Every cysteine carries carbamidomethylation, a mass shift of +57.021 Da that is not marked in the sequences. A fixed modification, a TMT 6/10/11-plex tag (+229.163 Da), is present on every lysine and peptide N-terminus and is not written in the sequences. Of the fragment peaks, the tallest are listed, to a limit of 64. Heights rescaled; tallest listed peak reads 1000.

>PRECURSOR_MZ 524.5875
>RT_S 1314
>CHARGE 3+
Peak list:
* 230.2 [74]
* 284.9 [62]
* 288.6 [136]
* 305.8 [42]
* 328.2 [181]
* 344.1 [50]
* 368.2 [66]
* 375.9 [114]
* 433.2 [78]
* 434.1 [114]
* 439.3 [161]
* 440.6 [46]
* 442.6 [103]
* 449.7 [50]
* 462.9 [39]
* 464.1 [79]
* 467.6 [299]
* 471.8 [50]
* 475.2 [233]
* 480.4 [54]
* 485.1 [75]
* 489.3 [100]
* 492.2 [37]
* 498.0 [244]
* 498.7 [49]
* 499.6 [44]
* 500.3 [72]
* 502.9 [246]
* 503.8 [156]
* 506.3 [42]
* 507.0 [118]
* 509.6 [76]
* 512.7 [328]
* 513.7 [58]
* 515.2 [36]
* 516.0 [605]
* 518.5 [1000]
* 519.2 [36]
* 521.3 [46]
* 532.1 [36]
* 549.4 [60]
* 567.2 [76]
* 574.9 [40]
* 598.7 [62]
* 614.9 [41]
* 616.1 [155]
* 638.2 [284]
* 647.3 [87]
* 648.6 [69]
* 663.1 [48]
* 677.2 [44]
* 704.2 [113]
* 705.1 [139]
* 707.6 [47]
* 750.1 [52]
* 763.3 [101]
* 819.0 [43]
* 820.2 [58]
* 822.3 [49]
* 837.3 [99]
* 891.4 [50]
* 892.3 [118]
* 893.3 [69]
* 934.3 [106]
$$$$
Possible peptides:
1) NMYPSSSHYTR (prob. 0.99)
Mods: only the fixed ones
Chemical formula: C65[13C]4H103N18[15N]O21S
Calculated monoisotopic mass: 1570.7401 Da
Bonds covered: 8 of 10
Protein's organism: Mus musculus
Neutral mass: 1570.741 Da
Residues whose order the peaks leave open: Y9-R11
Fragment ions: y3+ 439.3 | y4++ 288.6 | y5+ 663.1 | y6++ 375.9 | y7+ 837.3 | y8+ 934.3 | y8++ 467.6 | y9++ 549.4 | y10++ 614.9 | b1+ 344.1 | b2+ 475.2 | b3+ 638.2 | b5+ 822.3 | b8++ 567.2 | prec-H2O+++ 518.5

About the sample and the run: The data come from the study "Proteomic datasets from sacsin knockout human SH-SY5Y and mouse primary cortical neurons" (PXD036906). The sample comes from Mus musculus. Protein cleavage by trypsin. Fragmentation | CID. The fragment scans are low resolution (about ±0.5 m/z).